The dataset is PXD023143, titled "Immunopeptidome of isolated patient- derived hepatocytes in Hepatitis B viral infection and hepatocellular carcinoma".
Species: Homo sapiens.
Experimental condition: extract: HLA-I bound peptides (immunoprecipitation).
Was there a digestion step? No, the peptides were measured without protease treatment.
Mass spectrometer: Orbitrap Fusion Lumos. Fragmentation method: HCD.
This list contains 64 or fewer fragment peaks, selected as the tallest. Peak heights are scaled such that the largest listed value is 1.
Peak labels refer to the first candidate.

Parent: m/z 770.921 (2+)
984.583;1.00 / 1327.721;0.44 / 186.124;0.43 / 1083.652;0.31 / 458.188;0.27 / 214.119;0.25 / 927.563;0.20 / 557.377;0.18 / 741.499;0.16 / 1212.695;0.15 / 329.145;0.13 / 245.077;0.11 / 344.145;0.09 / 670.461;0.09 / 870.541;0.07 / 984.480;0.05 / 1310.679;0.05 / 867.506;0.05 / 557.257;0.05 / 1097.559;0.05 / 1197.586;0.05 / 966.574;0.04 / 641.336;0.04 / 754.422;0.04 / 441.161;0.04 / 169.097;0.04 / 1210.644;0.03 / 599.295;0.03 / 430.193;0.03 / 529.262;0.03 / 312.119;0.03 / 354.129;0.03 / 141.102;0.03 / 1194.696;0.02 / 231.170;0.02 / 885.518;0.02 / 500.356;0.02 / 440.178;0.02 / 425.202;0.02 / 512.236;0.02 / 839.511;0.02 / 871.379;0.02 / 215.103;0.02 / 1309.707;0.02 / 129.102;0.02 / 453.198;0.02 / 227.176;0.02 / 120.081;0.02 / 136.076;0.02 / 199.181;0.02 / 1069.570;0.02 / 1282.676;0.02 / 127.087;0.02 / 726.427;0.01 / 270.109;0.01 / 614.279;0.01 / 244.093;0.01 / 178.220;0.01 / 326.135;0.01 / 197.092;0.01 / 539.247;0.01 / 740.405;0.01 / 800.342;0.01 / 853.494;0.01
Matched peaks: 231.170 y2, 500.356 y4, 557.377 y5, 670.461 y6, 741.499 y7, 870.541 y8, 927.563 y9, 984.583 y10, 1083.652 y11, 1212.695 y12, 1327.721 y13, 214.119 b2, 329.145 b3, 458.188 b4, 557.257 b5, 614.279 b6, 800.342 b8, 871.379 b9, 1197.586 b12, 599.295 b12²⁺, 1310.679 b13, 966.574 y10-H2O, 1309.707 y13-H2O, 197.092 b2-NH3, 312.119 b3-NH3, 440.178 b4-H2O, 441.161 b4-NH3, 539.247 b5-H2O, 186.124 a2, 430.193 a4, 529.262 a5, 1282.676 a13, 199.181 internal-LL-CO, 215.103 internal-VD, 227.176 internal-LL, 244.093 internal-GGE, 245.077 internal-DE, 326.135 internal-VDE-H2O, 344.145 internal-VDE
First choice: NVDEVGGEALGRLLV
Confidence: almost certain
Formula: C66H113N19O23 | Explained intensity: 87% | Bonds covered: 12 of 14 | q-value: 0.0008 | Organism: Homo sapiens